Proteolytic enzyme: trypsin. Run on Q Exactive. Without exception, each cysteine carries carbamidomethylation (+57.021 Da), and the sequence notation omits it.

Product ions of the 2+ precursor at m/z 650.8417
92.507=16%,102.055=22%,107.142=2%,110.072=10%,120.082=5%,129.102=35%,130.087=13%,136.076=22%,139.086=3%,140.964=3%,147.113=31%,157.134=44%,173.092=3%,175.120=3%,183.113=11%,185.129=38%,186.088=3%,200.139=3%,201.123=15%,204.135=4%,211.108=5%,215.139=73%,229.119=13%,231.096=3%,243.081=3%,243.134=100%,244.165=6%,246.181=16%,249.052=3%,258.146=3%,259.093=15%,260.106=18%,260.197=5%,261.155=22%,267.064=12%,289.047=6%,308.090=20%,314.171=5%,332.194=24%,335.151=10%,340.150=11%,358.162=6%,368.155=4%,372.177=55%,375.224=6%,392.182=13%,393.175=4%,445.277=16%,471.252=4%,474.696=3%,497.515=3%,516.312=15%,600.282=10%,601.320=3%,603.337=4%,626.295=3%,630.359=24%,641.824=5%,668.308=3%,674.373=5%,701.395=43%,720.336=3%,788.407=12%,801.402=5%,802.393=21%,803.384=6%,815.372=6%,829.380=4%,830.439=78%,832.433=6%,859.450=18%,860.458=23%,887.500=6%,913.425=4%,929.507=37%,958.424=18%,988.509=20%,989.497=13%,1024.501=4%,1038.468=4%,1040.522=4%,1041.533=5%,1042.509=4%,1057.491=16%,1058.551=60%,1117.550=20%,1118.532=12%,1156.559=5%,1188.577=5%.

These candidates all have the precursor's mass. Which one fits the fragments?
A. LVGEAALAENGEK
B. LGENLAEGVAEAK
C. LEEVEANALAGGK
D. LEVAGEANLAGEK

Answer: C, LEEVEANALAGGK. Tally of matched b and y ions: 1 for A, 2 for B, 14 for C and 3 for D.

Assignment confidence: confident, 99%
Fragment annotation: 147.113 is y(1); 204.135 is y(2); 261.155 is y(3); 332.194 is y(4); 445.277 is y(5); 516.312 is y(6); 630.359 is y(7); 701.395 is y(8); 830.439 is y(9); 929.507 is y(10); 1058.551 is y(11); 243.134 is b(2); 372.177 is b(3); 1040.522 is b(10); 129.102 is y(1)-18; 130.087 is y(1)-17; 215.139 is a(2); 157.134 is internal AL-28; 185.129 is internal AL; 186.088 is internal AN; 201.123 is internal EV-28; 211.108 is internal EV-18; 229.119 is internal EV; 231.096 is internal EE-28; 259.093 is internal EE; 340.150 is internal EEV-18; 358.162 is internal EEV; 102.055 is imm(E); 1041.533 is b(10)+i